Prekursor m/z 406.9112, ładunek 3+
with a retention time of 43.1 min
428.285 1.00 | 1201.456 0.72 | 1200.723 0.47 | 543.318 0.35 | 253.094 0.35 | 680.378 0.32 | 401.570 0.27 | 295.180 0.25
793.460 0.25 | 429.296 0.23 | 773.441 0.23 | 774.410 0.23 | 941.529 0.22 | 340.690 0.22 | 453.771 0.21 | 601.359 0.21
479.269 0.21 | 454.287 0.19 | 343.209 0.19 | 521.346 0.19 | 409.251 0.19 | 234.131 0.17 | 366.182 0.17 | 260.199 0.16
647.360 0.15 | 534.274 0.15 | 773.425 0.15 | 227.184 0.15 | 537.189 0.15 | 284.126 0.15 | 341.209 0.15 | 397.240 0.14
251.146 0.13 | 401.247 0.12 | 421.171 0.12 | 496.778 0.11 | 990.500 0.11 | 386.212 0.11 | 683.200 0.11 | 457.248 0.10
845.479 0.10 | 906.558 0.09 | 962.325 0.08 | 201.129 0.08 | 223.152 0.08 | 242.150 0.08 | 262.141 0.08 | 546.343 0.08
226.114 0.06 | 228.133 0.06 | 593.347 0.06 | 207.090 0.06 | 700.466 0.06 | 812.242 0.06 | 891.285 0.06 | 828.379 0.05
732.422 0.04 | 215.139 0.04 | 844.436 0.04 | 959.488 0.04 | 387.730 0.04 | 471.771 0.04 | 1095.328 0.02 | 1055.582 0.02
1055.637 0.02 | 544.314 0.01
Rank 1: QAILLHDPAIK
P(correct): 99%
Mods: none | Matched intensity: 41% | Residues the ladder does not order: Q1-I3, P8-A9, I10-K11
Peak assignments: 260.20 = y2 | 284.13 = int(DPA) | 295.18 = b3-H2O | 340.69 = y6++ | 366.18 = int(LHD) | 397.24 = y7++ | 409.25 = b4-NH3 | 428.29 = y4 | 453.77 = y8++ | 521.35 = b5-H2O | 543.32 = y5 | 680.38 = y6 | 773.43 = b7-H2O | 774.41 = b7-NH3 | 793.46 = y7 | 906.56 = y8 | 941.53 = b9-H2O | 1055.58 = b10-NH3

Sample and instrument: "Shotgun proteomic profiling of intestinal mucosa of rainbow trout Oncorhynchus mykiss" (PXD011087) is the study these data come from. Sample origin: Oncorhynchus mykiss. Rainbow trout were bath-exposed to Yersinia ruckeri biotype 1 (CSF007-82) or biotype 2 (A7959-11), or mock-exposed to sterile broth, and the posterior intestinal mucosa was sampled to profile proteome changes. Pools of three fish form three biological replicates per group; these runs are the information-dependent acquisition runs at 3 days post exposure. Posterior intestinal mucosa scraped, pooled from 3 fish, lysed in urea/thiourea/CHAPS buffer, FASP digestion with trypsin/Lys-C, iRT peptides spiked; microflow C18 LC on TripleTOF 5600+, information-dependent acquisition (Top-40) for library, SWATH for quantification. Recorded for this sample: material: posterior intestinal mucosa; treatment: Yersinia ruckeri biotype 2 (A7959-11) bath exposure; time: 3 days post exposure; extract: FASP tryptic digest. Cleavage enzyme: trypsin. MS used: TripleTOF 5600.